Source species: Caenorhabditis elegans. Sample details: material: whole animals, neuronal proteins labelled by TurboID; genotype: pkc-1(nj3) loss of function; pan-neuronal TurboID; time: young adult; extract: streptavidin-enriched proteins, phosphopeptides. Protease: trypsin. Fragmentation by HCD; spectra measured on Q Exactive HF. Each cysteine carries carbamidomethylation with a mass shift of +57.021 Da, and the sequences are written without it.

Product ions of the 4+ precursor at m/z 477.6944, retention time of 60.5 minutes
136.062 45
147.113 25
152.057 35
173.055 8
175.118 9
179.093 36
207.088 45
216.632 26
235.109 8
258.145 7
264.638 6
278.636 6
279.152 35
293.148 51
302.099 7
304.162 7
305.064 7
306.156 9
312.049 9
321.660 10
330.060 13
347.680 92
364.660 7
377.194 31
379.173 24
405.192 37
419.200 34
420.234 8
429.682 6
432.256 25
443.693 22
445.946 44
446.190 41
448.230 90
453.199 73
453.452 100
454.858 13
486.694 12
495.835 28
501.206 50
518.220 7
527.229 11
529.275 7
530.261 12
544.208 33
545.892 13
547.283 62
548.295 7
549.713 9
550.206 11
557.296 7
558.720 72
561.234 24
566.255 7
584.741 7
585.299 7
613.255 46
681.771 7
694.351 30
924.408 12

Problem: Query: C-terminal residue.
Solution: The residue is lysine (K).

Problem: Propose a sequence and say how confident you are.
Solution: S(ph)HVAAHGDEDDFDREK, probability 99%

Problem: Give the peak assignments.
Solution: y1 = 147.113, int. GD = 173.055, b2-H3PO4 = 207.088, y3++ = 216.632, y2-H2O = 258.145, b6-H3PO4++ = 293.148, int. GDE = 302.099, b2 = 305.064, b3-H3PO4 = 306.156, b7-H3PO4++ = 321.660, y5++ = 347.680, b4-H3PO4 = 377.194, b8-H3PO4++ = 379.173, y6++ = 405.192, int. FDR = 419.200, y3 = 432.256, b9-H3PO4++ = 443.693, b5-H3PO4 = 448.230, prec-H3PO4++++ = 453.199, prec-H3PO4++++ isotope = 453.452, y11+++ = 454.858, b10-H3PO4++ = 501.206, y8-H2O++ = 518.220, y8++ = 527.229, y4-H2O = 529.275, y4-NH3 = 530.261, y4 = 547.283, b11-H3PO4++ = 558.720, y9++ = 584.741, y10++ = 613.255, y5 = 694.351, y7 = 924.408

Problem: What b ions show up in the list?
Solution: b2.

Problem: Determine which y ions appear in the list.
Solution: y1, y3, y4, y5, y6, y7, y8, y9, y10 and y11.